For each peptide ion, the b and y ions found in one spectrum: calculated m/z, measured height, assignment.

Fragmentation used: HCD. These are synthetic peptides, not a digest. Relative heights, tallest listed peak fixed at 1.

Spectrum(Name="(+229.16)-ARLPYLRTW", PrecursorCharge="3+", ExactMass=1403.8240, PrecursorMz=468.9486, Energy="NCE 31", mzs=[205.097,229.158,285.700,301.207,306.145,415.758,418.227,462.246,472.300,550.351,575.330,600.874,738.393,830.509,835.446,948.530], intensities=[0.19,0.75,0.10,0.12,0.13,0.18,0.17,0.11,0.20,0.05,0.51,0.06,0.54,0.03,1.00,0.15], assignment=["y(1)","b(2)++","b(3)++","b(1)","y(2)","b(5)++","y(6)++","y(3)","b(6)++","b(7)++","y(4)","b(8)++","y(5)","b(5)","y(6)","y(7)"])

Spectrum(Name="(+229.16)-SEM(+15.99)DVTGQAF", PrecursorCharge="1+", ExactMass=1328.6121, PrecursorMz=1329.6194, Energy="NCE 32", mzs=[317.202,446.245,523.251,593.280,708.307,807.376,908.423,965.445,1093.503,1164.540], intensities=[0.13,0.39,0.04,0.07,1.00,0.44,0.33,0.24,0.56,0.31], assignment=["b(1)","b(2)","y(5)","b(3)","b(4)","b(5)","b(6)","b(7)","b(8)","b(9)"])

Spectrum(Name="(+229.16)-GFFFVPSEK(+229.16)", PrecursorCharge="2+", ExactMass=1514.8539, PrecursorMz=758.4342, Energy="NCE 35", mzs=[287.192,345.205,376.276,434.260,505.318,581.328,592.350,689.403,728.397,788.472,827.465,935.540,1082.608,1140.593], intensities=[0.24,0.02,0.33,0.33,0.07,0.32,0.05,1.00,0.53,0.13,0.34,0.06,0.04,0.02], assignment=["b(1)","y(4)++","y(1)","b(2)","y(2)","b(3)","y(3)","y(4)","b(4)","y(5)","b(5)","y(6)","y(7)","b(8)"])

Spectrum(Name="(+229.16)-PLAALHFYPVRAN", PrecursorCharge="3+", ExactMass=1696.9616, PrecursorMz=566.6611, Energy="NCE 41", mzs=[133.061,278.664,360.199,416.766,440.307,459.267,490.300,502.259,511.344,556.320,571.832,582.381,695.465,719.383,832.524,866.452,1003.511], intensities=[0.02,0.03,0.03,0.15,0.14,0.01,0.04,0.02,0.50,0.31,0.01,1.00,0.74,0.22,0.02,0.19,0.03], assignment=["y(1)","y(5)++","y(3)","b(6)++","b(2)","y(4)","b(7)++","y(8)++","b(3)","y(5)","b(8)++","b(4)","b(5)","y(6)","b(6)","y(7)","y(8)"])

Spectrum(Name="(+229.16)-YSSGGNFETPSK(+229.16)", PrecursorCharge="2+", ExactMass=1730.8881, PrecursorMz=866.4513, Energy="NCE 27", mzs=[376.276,393.234,463.308,480.266,560.361,567.298,624.319,661.408,681.341,790.451,795.383,937.519,942.452,1051.562,1071.495,1165.605,1172.542,1252.637,1339.669], intensities=[0.23,0.32,0.08,0.17,1.00,0.10,0.11,0.49,0.05,0.14,0.14,0.11,0.12,0.05,0.40,0.07,0.39,0.10,0.12], assignment=["y(1)","b(1)","y(2)","b(2)","y(3)","b(3)","b(4)","y(4)","b(5)","y(5)","b(6)","y(6)","b(7)","y(7)","b(8)","y(9)","b(9)","y(10)","y(11)"])

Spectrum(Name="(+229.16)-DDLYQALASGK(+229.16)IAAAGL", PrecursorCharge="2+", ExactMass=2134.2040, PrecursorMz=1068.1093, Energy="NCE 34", mzs=[189.123,260.160,345.197,460.224,573.308,736.371,810.953,864.430,867.496,872.577,903.014,929.598,935.467,938.533,974.051,1002.562,1016.630,1048.551,1087.667,1119.588,1200.751,1206.620,1263.642,1271.788,1399.847,1562.910,1675.994,1791.021], intensities=[0.02,0.02,0.26,1.00,0.40,0.35,0.56,0.45,0.45,0.05,0.58,0.13,0.40,0.57,0.30,0.13,0.18,0.26,0.20,0.18,0.11,0.05,0.03,0.11,0.07,0.05,0.03,0.02], assignment=["y(2)","y(3)","b(1)","b(2)","b(3)","b(4)","b(11)++","b(5)","b(12)++","y(7)","b(13)++","y(8)","b(6)","b(14)++","b(15)++","b(16)++","y(9)","b(7)","y(10)","b(8)","y(11)","b(9)","b(10)","y(12)","y(13)","y(14)","y(15)","y(16)"])

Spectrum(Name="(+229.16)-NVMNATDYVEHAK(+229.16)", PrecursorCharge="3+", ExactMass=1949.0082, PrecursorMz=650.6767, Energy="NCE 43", mzs=[292.690,344.213,376.276,443.282,447.313,574.322,584.372,688.365,713.414,759.402,812.483,860.450,975.477,1138.540], intensities=[0.28,0.34,0.57,0.58,1.00,0.45,0.37,0.48,0.24,0.19,0.07,0.05,0.69,0.10], assignment=["y(3)++","b(1)","y(1)","b(2)","y(2)","b(3)","y(3)","b(4)","y(4)","b(5)","y(5)","b(6)","b(7)","b(8)"])

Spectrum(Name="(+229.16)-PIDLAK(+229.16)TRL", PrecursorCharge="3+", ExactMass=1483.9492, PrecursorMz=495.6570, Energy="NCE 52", mzs=[132.102,288.203,327.223,389.251,409.276,440.307,465.819,555.334,599.384,668.418,739.455,817.546,930.630,1045.657], intensities=[0.03,0.07,0.05,0.07,0.30,0.24,0.05,1.00,0.03,0.13,0.06,0.06,0.03,0.06], assignment=["y(1)","y(2)","b(1)","y(3)","y(5)++","b(2)","y(6)++","b(3)","b(7)++","b(4)","b(5)","y(5)","y(6)","y(7)"])